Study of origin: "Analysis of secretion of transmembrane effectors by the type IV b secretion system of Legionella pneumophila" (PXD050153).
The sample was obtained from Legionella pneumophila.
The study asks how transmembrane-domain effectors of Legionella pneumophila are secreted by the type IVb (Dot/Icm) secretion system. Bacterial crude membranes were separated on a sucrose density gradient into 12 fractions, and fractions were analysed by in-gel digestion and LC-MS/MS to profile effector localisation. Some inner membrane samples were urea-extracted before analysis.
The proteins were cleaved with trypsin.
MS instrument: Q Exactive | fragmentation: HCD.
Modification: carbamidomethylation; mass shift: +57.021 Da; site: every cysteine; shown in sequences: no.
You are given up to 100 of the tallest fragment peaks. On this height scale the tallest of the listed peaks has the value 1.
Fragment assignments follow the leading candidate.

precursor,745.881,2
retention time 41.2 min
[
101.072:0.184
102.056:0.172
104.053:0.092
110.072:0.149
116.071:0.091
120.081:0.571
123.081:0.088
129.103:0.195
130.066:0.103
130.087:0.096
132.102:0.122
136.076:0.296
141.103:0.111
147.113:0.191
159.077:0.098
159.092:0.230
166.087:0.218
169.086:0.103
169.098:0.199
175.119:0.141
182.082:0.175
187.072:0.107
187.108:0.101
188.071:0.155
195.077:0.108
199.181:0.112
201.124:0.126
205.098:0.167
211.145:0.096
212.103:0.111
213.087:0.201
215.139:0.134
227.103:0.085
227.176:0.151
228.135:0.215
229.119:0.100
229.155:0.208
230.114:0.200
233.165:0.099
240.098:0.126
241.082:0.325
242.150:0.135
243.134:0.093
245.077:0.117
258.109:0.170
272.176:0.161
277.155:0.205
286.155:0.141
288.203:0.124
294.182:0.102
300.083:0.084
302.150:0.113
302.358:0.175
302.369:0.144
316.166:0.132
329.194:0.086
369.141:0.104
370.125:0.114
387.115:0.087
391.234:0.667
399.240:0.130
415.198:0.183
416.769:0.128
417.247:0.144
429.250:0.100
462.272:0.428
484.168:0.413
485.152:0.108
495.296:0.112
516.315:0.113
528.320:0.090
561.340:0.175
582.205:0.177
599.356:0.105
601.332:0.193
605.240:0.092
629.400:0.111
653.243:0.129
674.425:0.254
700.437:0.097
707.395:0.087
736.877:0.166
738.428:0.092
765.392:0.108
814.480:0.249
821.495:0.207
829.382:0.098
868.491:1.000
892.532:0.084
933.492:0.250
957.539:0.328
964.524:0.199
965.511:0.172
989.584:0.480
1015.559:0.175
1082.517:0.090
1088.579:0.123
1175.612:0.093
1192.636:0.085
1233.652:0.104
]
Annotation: a_1 = 101.072, Imm-E = 102.056, Imm-F = 120.081, y_1-H2O = 129.103, y_1-NH3 = 130.087, y_1 = 147.113, a_2 = 230.114, b_2-H2O = 240.098, b_2-NH3 = 241.082, b_2 = 258.109, y_2-NH3 = 277.155, y_2 = 294.182, internal PAF = 316.166, b_3-H2O = 369.141, b_3-NH3 = 370.125, y_3 = 391.234, internal PAFL = 429.250, y_4 = 462.272, b_4-H2O = 484.168, b_4-NH3 = 485.152, y_9++ = 495.296, internal PAFLV = 528.320, y_5 = 561.340, b_5-NH3 = 582.205, internal PAFLVA = 599.356, b_6-NH3 = 653.243, y_6 = 674.425, prec-H2O++ = 736.877, y_7 = 821.495, y_8 = 892.532, y_9 = 989.584, b_10-H2O = 1082.517, y_11 = 1233.652
Best candidate: QEEDPAFLVAPFK
Probability: 0.99
Modified residues: none; Elemental formula: C70H103N15O21; Share of listed intensity explained: 40%; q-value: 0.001; Neutral mass: 1489.747 Da